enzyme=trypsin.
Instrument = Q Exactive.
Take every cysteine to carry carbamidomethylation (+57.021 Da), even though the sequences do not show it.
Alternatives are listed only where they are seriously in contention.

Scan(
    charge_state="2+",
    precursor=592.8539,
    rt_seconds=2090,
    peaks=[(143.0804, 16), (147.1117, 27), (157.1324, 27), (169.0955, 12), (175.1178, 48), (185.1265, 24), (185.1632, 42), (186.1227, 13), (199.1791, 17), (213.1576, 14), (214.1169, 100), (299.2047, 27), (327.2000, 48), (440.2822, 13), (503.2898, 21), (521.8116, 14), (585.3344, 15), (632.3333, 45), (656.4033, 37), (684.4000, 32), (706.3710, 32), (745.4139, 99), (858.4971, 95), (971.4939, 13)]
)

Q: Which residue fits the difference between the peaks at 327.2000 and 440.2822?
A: A gap of 113.0822 fits leucine or isoleucine (L/I), residue mass 113.0841.

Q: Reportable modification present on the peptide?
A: Modified: yes (deamidation on Q9).

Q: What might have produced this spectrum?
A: AAAILLEAQ[+0.9840]RK (strong)

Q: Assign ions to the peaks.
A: 147.1117 y1, 503.2898 y4, 632.3333 y5, 745.4139 y6, 858.4971 y7, 521.8116 y9^2+, 143.0804 b2, 214.1169 b3, 327.2000 b4, 440.2822 b5, 186.1227 a3, 299.2047 a4, 157.1324 AI-CO internal, 185.1265 AI internal